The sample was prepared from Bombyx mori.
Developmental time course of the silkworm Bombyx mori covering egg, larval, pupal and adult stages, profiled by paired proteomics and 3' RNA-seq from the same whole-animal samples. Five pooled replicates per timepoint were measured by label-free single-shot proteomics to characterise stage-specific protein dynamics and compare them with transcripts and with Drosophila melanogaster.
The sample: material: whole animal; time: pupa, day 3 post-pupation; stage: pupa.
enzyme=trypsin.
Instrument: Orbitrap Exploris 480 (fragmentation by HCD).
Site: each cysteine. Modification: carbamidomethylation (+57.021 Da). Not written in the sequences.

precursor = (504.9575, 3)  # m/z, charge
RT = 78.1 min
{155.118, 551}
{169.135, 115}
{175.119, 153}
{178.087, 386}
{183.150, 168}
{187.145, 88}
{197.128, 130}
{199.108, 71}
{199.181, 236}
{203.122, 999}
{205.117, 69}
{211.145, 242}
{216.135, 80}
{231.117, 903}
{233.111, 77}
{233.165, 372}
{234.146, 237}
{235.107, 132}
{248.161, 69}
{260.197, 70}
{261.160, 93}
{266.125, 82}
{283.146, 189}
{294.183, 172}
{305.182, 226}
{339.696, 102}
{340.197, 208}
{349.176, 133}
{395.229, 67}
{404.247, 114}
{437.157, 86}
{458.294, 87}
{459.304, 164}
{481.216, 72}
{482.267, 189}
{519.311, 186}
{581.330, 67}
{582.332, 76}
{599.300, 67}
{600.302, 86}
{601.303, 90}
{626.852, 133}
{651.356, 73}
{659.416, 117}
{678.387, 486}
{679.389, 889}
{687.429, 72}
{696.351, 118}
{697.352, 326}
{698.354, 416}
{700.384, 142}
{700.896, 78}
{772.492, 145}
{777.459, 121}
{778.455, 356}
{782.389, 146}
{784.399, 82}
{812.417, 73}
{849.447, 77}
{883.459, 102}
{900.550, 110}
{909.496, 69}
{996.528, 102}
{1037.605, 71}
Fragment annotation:
216.135  y2-H2O
233.165  a2
234.146  y2
261.160  b2
305.182  y3
404.247  y4
519.311  y10++
626.852  y12++
659.416  y7
700.384  y13++
772.492  y8
900.550  y9
996.528  b9
1037.605  y10
First choice: IFSQHQLAALVASK, probability 0.99
Mods: none
Molecular formula: C69H113N19O19
Calculated monoisotopic mass: 1511.8460 Da
Precursor error: +3.1 ppm
Bonds covered: 10 of 13
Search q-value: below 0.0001
Precursor neutral mass: 1511.851 Da
Stretches of unproven order: S3-Q4, S13-K14